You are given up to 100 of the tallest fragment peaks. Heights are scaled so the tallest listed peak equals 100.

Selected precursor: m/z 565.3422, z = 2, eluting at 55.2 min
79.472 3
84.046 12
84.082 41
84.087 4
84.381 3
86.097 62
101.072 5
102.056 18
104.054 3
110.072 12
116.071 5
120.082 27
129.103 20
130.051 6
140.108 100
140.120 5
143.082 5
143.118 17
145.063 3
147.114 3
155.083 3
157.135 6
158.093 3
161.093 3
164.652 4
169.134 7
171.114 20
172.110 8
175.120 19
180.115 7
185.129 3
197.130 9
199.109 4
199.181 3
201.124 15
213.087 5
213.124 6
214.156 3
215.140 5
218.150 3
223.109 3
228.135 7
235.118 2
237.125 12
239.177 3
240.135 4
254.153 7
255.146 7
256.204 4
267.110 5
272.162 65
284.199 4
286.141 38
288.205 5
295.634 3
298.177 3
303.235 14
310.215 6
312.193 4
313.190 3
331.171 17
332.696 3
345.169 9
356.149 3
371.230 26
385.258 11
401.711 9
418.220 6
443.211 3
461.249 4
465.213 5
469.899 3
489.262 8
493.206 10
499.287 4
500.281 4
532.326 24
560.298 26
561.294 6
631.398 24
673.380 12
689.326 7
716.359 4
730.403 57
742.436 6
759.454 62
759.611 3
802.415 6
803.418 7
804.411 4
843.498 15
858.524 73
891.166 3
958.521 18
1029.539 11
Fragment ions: immonium Q-NH3 84.046 | immonium L/I 86.097 | immonium Q 101.072 | immonium F 120.082 | y(1)-NH3 158.093 | y(1) 175.120 | b(2)-H2O 254.153 | y(2)-NH3 255.146 | b(2) 272.162 | b(3) 371.230 | y(3) 385.258 | b(4) 499.287 | y(4) 532.326 | y(5) 631.398 | y(6) 759.454
Possible identities:
#1 SK(prop)VQVFLPR (90%)
Elemental formula: C53H88N14O13
Precursor mass error: +3.8 ppm
Intensity explained: 30%
Cleavages seen: 6 of 8
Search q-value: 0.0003
From protein: Serpin B8 (SERPINB8, P50452)

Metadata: The sample was obtained from Homo sapiens. Total extracts run on SDS-PAGE; histone and SNAP-H3.3 bands excised, propionylated, trypsin digested, C8 StageTip cleaned; C18 nanoLC 50-min gradient, Q Exactive HF DDA top10. The proteins had been digested by trypsin. Acquisition: HCD on Q Exactive HF.